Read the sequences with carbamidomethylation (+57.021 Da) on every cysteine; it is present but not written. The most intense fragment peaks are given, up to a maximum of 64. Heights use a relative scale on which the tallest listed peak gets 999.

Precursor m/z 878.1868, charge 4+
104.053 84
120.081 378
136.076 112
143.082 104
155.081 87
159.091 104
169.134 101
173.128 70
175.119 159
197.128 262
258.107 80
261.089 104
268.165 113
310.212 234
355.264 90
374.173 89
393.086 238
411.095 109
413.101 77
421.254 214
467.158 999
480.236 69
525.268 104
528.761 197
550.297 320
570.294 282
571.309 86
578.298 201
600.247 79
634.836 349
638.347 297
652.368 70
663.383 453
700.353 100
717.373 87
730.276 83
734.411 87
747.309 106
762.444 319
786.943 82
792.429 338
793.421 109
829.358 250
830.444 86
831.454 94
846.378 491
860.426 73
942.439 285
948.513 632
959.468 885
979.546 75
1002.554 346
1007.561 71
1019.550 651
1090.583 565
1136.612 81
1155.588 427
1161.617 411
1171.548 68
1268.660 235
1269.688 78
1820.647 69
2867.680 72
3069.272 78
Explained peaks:
104.053,imm M
120.081,imm F
143.082,int AA
169.134,int PV-CO
175.119,y1
197.128,int PV
258.107,int AAD
261.089,int ME
310.212,int VIP
374.173,int LME
421.254,y3
550.297,y4
570.294,int PVLME
600.247,int PDMAAN
663.383,y5
730.276,b7-NH3
747.309,b7
762.444,y6
829.358,b8-NH3
846.378,b8
942.439,b9-NH3
948.513,y8
959.468,b9
1019.550,y9
1090.583,y10
1155.588,b11
1161.617,y11
1268.660,b12
Matches:
1. FPDMAANVIPVLMEFLSDNNEAAAADVLEFVR picked at isotope +1: highly likely
Mods: none
Bonds covered: 14 of 31
Protein match: Coatomer subunit beta (COPB1, P53618)
Residues: 394-425
Neutral mass: 3508.718 Da (M+1 peak)
Residues the ladder does not order: F1-N7, P10-V11, M13-E21, A25-D26, F30-V31

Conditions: The sample was obtained from Homo sapiens. Recorded for this sample: strain: HCT116; material: cells; medium: SILAC RPMI 1640 with dialysed fetal bovine serum; method: triple SILAC, Q Exactive DDA Top12 proteome. Digestion: trypsin. MS2 fragmentation method: HCD.